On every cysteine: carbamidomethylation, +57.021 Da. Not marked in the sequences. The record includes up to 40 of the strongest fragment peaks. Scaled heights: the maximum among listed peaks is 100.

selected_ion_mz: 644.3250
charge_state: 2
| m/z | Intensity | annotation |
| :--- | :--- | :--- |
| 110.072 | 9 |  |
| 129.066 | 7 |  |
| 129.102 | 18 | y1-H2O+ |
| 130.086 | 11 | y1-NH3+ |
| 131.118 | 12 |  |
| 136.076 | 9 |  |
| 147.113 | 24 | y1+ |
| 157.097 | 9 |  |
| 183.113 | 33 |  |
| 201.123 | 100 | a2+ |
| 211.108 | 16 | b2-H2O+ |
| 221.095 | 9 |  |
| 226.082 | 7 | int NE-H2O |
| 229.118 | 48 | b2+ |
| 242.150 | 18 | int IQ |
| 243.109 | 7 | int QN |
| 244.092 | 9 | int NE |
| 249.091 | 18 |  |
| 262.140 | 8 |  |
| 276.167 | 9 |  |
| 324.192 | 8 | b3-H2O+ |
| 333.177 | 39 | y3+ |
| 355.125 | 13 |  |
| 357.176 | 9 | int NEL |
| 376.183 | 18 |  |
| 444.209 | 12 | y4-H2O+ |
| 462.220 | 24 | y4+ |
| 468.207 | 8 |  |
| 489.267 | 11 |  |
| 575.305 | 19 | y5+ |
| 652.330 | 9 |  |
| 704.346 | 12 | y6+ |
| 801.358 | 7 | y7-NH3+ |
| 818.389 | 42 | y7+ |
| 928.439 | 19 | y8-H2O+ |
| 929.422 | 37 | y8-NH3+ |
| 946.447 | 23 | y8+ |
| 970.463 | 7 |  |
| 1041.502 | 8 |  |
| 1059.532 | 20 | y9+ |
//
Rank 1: EVIQNELEGEK - high
Formula: C54H90N14O22; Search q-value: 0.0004

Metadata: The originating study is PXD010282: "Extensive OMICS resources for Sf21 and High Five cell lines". The study's record names Spodoptera frugiperda and Trichoplusia ni. Protein cleavage by trypsin. Where isotope peaks gave a fragment's charge, it was converted to its singly charged m/z.